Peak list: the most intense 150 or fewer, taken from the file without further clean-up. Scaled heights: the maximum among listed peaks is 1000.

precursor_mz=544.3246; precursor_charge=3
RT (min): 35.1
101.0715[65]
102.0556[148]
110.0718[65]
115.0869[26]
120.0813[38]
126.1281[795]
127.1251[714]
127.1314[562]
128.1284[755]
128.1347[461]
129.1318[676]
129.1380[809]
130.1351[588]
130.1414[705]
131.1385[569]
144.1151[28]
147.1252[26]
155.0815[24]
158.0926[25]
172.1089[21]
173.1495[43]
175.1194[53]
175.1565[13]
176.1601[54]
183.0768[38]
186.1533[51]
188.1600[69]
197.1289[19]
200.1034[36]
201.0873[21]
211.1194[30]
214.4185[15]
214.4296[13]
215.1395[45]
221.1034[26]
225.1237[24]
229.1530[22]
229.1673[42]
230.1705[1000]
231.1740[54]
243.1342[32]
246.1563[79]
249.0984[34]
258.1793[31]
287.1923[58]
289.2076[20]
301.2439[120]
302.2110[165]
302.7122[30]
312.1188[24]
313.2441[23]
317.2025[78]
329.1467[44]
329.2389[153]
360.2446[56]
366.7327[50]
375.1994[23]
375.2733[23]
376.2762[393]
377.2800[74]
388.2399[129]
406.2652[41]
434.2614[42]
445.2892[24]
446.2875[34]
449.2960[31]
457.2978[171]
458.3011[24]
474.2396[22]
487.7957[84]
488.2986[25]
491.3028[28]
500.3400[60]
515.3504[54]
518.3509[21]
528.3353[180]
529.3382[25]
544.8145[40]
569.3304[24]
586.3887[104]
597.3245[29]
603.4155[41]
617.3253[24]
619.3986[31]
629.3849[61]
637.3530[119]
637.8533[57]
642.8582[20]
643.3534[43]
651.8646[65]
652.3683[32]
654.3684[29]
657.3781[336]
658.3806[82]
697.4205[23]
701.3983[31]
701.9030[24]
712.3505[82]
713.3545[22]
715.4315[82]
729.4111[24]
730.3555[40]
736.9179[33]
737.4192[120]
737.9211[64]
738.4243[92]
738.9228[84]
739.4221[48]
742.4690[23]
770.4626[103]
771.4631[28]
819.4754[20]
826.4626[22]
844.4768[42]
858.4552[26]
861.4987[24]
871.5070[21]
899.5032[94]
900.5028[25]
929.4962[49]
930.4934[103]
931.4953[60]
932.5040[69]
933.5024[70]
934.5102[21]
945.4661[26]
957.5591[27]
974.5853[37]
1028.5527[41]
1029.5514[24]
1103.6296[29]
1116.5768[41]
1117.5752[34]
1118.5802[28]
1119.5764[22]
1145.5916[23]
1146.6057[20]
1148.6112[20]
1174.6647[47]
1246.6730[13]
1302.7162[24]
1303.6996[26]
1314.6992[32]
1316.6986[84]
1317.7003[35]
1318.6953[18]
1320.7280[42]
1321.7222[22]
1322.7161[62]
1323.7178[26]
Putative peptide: [TMT6plex]-VQAELEEARK[TMT6plex] (confidence 99%)
Modifications: a TMT 6/10/11-plex tag on the N-terminus and a TMT 6/10/11-plex tag on K10 | Elemental formula: C65[13C]8H125N17[15N]2O22 | Precursor mass error: +3.9 ppm | Bonds covered: 8 of 9 | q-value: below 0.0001 | Precursor neutral mass: 1629.952 Da
Assigned peaks:
- y1 +K[TMT6plex], 376.28
- y3 +AR, 603.42
- y3²⁺, 302.21
- y4²⁺ +E, 366.73
- y5 +E, 861.50
- y6 +L, 974.59
- y6²⁺, 487.80
- y7 +E, 1103.63
- y8 +A, 1174.66
- y9 +Q, 1302.72
- y9²⁺, 651.86
- b1 +[TMT6plex]-V, 329.24
- b2 +Q, 457.30
- b3 +A, 528.34
- b4 +E, 657.38
- b5 +L, 770.46
- b6 +E, 899.50
- b7 +E, 1028.55
- y2-NH3, 515.35
- y2-NH3²⁺, 258.18
- y3-NH3, 586.39
- y4-NH3, 715.43
- y5-NH3, 844.48
- y6-NH3, 957.56
- y9-H2O²⁺, 642.86
- y9-NH3²⁺, 643.35
- a1, 301.24
- a3, 500.34
- a4, 629.38
- a5, 742.47
- a6, 871.51
- int(QAE), 329.15
- imm(Q), 101.07
- imm(E), 102.06
- cleaved tag, 230.17
- reporter, 126.13
- reporter, 127.13
- reporter, 127.13
- reporter, 128.13
- reporter, 128.13
- reporter, 129.13
- reporter, 129.14
- reporter, 130.14
- reporter, 130.14
- reporter, 131.14
- cleaved tag 13C, 231.17
- y3²⁺ 13C, 302.71
- y1 13C, 377.28
- b2 13C, 458.30
- y6²⁺ 13C, 488.30
- b3 13C, 529.34
- y9²⁺ 13C, 652.37
- b4 13C, 658.38
- b5 13C, 771.46
- b6 13C, 900.50
- b7 13C, 1029.55

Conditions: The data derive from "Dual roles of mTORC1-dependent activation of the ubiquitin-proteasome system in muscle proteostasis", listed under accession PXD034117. The sample was taken from Mus musculus. Conditions of this sample: material: skeletal muscle. Proteolytic enzyme: trypsin. Tandem mass spectra were obtained on Q Exactive HF.